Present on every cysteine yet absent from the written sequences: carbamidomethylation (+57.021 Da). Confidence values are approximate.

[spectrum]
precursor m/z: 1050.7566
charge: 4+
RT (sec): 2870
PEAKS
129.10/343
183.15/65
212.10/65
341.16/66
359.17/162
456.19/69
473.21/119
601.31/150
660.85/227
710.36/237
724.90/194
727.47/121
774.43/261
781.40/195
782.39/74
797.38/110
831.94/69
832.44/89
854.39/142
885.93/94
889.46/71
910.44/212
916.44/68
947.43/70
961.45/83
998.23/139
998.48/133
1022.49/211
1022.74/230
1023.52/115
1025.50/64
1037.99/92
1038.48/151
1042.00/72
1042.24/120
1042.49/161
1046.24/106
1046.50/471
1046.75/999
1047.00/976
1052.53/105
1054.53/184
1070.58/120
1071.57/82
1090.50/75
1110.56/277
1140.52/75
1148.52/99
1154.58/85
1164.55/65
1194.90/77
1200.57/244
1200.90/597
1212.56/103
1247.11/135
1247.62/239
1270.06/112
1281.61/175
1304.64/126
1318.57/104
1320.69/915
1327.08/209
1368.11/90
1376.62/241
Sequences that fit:
1) NPFNKPNIETGENHN(+0.98)GQSISNEN(+0.98)DVKPISIEAPQFYR, 0.70
2) NPFNKPNIETGENHN(+0.98)GQSISN(+0.98)ENDVKPISIEAPQFYR, 0.10
3) NPFNKPNIETGEN(+0.98)HNGQSISNEN(+0.98)DVKPISIEAPQFYR, 0.05
4) NPFNKPN(+0.98)IETGENHNGQSISNEN(+0.98)DVKPISIEAPQFYR, 0.05
The doubt is over which residue is modified.
From protein: SWI/SNF complex subunit SWI3 (SWI3, P32591)
Taxon: Saccharomyces cerevisiae
Neutral mass: 4198.997 Da
Peaks accounted for, assuming the first: 710.36: y5 | 781.40: y6 | 910.44: y7 | 1023.52: y8 | 1110.56: y9 | 1320.69: y11 | 660.85: y11++ | 724.90: y12++ | 774.43: y13++ | 831.94: y14++ | 889.46: y15++ | 1154.58: y20++ | 1247.11: y22++ | 1304.64: y23++ | 1200.57: y32+++ | 212.10: b2 | 359.17: b3 | 473.21: b4 | 601.31: b5 | 1054.53: b9 | 854.39: b15++ | 1047.00: b19++ | 1090.50: b20++ | 1327.08: b24++ | 1376.62: b25++ | 341.16: b3-H2O | 456.19: b4-NH3 | 1037.99: b19-H2O++ | 1038.48: b19-NH3++ | 1318.57: b24-NH3++ | 1368.11: b25-NH3++ | 1046.24: p-H2O++++ | 1046.50: p-NH3++++ | 832.44: y14++ isotope | 1046.75: p-NH3++++ isotope | 1200.90: y32+++ isotope | 1247.62: y22++ isotope

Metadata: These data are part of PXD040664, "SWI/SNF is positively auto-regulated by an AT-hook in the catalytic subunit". Organism: Saccharomyces cerevisiae. Sample details: material: purified SWI/SNF complex bound to nucleosomes; treatment: BS3 crosslinking; dose: 115 uM BS3; time: 2 h crosslinking. The protein sample was treated with trypsin for digestion. Setup: LTQ Orbitrap Elite, HCD.